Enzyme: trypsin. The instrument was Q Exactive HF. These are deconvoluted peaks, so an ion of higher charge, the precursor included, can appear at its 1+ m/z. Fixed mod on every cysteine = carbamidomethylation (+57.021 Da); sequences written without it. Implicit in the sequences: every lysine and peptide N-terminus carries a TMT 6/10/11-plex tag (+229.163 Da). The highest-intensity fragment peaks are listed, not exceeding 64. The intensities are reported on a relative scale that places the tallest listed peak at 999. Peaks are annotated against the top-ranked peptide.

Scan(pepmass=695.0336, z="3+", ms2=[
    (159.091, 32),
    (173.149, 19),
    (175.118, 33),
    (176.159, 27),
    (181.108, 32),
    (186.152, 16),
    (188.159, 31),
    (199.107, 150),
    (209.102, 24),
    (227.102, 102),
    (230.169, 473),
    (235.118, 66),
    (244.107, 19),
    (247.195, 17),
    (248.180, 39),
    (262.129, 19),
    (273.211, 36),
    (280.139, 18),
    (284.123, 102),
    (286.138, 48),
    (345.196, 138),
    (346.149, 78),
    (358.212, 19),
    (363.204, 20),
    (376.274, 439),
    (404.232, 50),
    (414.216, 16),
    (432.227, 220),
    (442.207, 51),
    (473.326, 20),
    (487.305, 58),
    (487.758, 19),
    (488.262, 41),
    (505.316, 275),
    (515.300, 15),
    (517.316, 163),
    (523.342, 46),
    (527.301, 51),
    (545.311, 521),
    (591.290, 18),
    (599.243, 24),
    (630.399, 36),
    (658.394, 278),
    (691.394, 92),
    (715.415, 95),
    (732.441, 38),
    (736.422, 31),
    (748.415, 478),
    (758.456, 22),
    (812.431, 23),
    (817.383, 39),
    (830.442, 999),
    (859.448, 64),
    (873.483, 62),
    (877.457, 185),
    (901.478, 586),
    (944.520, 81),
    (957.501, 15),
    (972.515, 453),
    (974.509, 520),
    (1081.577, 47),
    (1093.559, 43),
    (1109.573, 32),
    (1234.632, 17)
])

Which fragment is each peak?
376.274: y1
505.316: y2
691.394: y3
748.415: y4
877.457: y5
974.509: y6
487.758: y6++
345.196: b1
432.227: b2
545.311: b3
658.394: b4
715.415: b5
830.442: b6
901.478: b7
972.515: b8
1109.573: b9
487.305: y2-H2O
859.448: y5-H2O
1093.559: y7-H2O
414.216: b2-H2O
527.301: b3-H2O
812.431: b6-H2O
404.232: a2
517.316: a3
630.399: a4
873.483: a7
944.520: a8
1081.577: a9
181.108: AH-CO internal
199.107: PE-CO internal
209.102: AH internal
227.102: PE internal
235.118: HP internal
244.107: GW internal
280.139: AAH internal
284.123: PEG internal
286.138: IGD internal
599.243: PEGWE internal
159.091: imm W
230.169: intact tag

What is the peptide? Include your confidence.
DSIIGDAAHPEGWEK
Probability: 99%